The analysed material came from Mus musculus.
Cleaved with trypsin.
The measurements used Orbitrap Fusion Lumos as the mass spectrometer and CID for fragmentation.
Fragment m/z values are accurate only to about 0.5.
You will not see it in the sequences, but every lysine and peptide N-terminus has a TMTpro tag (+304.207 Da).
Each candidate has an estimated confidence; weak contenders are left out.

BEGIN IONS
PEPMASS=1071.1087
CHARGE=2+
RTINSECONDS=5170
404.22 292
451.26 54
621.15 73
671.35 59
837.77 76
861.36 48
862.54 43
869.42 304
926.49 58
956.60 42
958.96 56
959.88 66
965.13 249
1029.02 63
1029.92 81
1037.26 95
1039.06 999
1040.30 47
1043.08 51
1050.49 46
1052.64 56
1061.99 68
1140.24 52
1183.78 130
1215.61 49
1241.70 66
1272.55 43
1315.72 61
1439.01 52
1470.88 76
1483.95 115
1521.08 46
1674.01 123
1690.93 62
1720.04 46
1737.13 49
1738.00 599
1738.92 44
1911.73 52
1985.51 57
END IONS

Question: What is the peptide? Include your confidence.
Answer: VPGISSIEQGM(ox)TGLK
P(correct): 0.99

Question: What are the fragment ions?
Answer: b1 at 404.22, y1 at 451.26, y3 at 621.15, b4 at 671.35, y5 at 869.42, y6 at 926.49, precursor-H2O++ at 1061.99, y8 at 1183.78, b9 at 1215.61, b10 at 1272.55, y11 at 1470.88, b14-NH3 at 1674.01, b14 at 1690.93, y14-H2O at 1720.04, y14 at 1738.00, y14 isotope at 1738.92

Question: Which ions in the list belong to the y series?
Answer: y1, y3, y5, y6, y8, y11 and y14.

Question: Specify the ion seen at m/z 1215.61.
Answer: m/z 1215.61 is b9: the first 9 residues (VPGISSIEQ), charge 1+.